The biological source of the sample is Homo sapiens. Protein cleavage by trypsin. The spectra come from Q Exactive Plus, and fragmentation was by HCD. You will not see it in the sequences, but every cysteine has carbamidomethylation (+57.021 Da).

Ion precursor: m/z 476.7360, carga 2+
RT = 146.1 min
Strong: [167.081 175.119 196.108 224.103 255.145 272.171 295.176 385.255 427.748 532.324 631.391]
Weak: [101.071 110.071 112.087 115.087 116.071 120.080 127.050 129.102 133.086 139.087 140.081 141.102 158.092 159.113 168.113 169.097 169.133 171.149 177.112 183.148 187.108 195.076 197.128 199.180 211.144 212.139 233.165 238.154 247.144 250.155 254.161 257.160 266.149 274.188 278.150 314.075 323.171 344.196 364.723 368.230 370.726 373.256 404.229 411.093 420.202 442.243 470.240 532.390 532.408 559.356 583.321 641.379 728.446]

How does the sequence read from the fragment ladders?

Since the precursor at m/z 476.7360 has charge 2+, its neutral mass is 951.457 Da.

Here is the y series, read from the C-terminus and starting from water plus a proton (19.018):
y1 175.119: +156.101 = R
y2 272.171: +97.052 = P
y3 385.255: +113.084 = L/I
y4 532.324: +147.069 = F
y5 631.391: +99.067 = V
y6 728.446: +97.055 = P
Delta (MH+ - last y): 224.02 = unidentified residues

Putting the steps together: [224.02]PVFLPR. This is not a full sequence. Each L may be isoleucine.

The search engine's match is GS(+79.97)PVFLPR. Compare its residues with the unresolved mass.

- GS(+79.97): calculated 224.020, observed 224.02
Its calculated mass is 951.458 Da, and the precursor gives 951.457.

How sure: 99%
Assignments: 532.32: y4; 631.39: y5; 224.10: b3-H3PO4; 255.15: y2-NH3; 175.12: y1; 427.75: parent-H3PO4++; 272.17: y2; 385.26: y3; 169.13: int(PV-CO); 323.17: b4-H3PO4; 127.05: b2-H3PO4; 120.08: imm. F; 158.09: y1-NH3; 183.15: int(LP-CO); 728.45: y6; 112.09: imm. R-NH3; 197.13: int(PV); 470.24: b5-H3PO4; 583.32: b6-H3PO4; 364.72: y6++; 247.14: int(VF); 211.14: int(LP); 254.16: y2-H2O; 368.23: y3-NH3; 344.20: int(PVF)